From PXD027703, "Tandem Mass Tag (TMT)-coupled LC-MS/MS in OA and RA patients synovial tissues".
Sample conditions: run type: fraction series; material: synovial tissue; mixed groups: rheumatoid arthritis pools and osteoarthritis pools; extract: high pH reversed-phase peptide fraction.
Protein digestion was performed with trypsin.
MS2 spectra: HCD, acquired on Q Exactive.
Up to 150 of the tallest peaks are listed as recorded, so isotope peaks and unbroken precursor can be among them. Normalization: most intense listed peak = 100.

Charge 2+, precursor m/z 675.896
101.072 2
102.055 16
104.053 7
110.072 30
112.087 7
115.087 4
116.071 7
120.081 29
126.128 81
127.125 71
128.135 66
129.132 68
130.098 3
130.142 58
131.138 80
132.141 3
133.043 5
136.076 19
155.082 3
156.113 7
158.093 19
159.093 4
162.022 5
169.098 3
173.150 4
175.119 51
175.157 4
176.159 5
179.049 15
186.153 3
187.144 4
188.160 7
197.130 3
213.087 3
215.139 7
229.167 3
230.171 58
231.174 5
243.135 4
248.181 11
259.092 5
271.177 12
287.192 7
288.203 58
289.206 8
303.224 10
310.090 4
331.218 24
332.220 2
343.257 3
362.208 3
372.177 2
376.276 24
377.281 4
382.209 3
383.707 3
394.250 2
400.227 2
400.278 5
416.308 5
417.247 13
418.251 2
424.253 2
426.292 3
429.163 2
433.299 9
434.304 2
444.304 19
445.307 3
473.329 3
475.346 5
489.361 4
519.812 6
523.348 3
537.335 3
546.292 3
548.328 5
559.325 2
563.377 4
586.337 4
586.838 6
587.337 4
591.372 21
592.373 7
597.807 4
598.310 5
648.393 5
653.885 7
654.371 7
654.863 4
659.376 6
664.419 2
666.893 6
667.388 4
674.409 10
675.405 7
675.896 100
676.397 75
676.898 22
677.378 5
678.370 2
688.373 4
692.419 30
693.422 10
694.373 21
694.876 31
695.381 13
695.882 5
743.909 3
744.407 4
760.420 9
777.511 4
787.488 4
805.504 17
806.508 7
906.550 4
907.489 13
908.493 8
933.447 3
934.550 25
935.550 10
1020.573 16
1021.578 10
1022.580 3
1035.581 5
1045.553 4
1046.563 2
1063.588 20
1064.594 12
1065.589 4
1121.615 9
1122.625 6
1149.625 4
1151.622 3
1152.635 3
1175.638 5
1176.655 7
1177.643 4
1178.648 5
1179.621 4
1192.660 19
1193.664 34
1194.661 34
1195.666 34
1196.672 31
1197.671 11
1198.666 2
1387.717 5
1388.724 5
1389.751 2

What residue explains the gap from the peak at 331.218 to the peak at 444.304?
Peak-to-peak difference 113.086; matches leucine or isoleucine (L/I), residue mass 113.084.

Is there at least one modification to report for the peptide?
Yes. Mods: a TMT 6/10/11-plex tag on the N-terminus.

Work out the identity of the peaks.
mz,ion
175.119,y1 +R
288.203,y2 +L
417.247,y3 +E
546.292,y4 +E
659.376,y5 +L
760.420,y6 +T
907.489,y7 +F
1020.573,y8 +L
331.218,b1 +(+229.16)-T
444.304,b2 +L
591.372,b3 +F
692.419,b4 +T
805.504,b5 +L
934.550,b6 +E
1063.588,b7 +E
158.093,y1-NH3
271.177,y2-NH3
426.292,b2-H2O
787.488,b5-H2O
303.224,a1
416.308,a2
563.377,a3
777.511,a5
906.550,a6
666.893,p-H2O(2+)
675.896,p(2+)
187.144,int TL-CO
197.130,int TL-H2O
215.139,int TL
243.135,int LE
259.092,int EE
362.208,int LFT
372.177,int LEE
102.055,immonium E
112.087,immonium R-NH3
120.081,immonium F
230.171,whole tag
126.128,reporter
127.125,reporter
128.135,reporter
129.132,reporter
130.142,reporter
131.138,reporter
132.141,reporter iso1
231.174,whole tag iso1
289.206,y2 iso1
332.220,b1 iso1
418.251,y3 iso1
445.307,b2 iso1
592.373,b3 iso1
676.397,p(2+) iso1
676.898,p(2+) iso2
693.422,b4 iso1
806.508,b5 iso1
908.493,y7 iso1
935.550,b6 iso1
1021.578,y8 iso1
1022.580,y8 iso2
1064.594,b7 iso1
1065.589,b7 iso2

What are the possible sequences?
(+229.16)-TLFTLEELR
Estimated confidence: almost certain
Competing matches: none

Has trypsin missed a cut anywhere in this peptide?
No missed sites.

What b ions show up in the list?
b1, b2, b3, b4, b5, b6 and b7.

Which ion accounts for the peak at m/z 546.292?
It is y4 at m/z 546.292: the last 4 residues (EELR), charge 1+.

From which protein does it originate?
Unconventional myosin-Id (MYO1D, O94832), residues 686 to 694.